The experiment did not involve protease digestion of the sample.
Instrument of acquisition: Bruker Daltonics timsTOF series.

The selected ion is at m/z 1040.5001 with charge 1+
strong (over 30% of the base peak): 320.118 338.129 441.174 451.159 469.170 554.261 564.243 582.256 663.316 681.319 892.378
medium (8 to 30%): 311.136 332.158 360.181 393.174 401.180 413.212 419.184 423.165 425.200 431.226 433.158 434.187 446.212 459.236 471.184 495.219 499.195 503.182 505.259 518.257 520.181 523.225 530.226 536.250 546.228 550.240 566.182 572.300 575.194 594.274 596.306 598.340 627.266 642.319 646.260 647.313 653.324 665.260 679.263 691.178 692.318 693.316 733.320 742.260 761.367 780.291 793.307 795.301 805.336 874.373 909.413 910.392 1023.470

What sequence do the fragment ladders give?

The precursor is at m/z 1040.5001, its charge is 1+, and its neutral mass is 1039.493 Da.

b ions: N-terminus first, starting mass one proton (1.007):
b? 338.129: +337.122 = a gap that this step does not resolve
b? 469.170: +131.041 = M
b? 582.256: +113.086 = L/I
b? 681.319: +99.063 = V
b? 909.413: +228.094 = a gap, perhaps D + L/I, or E + V, or M + P, or N + N
What remains between the final b ion and the whole peptide (MH+, less water)? 113.08 = L/I

These singly charged ions give only part of the sequence: {337.122}MLV{228.094}L. Leu and Ile weigh the same, so both are written L.

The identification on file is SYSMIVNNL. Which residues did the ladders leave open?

- SYS: calculated 337.127, observed 337.122
- NN: calculated 228.086, observed 228.094
Peptide mass: 1039.501 Da (calculated).

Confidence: 99%
Fragment assignments: {"int. SMI": 332.158, "b3": 338.129, "y3": 360.181, "int. SMIV": 431.226, "a4": 441.174, "b4-H2O": 451.159, "y4": 459.236, "b4": 469.170, "int. YSMI": 495.219, "a5": 554.261, "b5-H2O": 564.243, "b5": 582.256, "a6": 653.324, "b6-H2O": 663.316, "b6": 681.319, "b8-NH3": 892.378, "b8": 909.413, "p-NH3": 1023.470}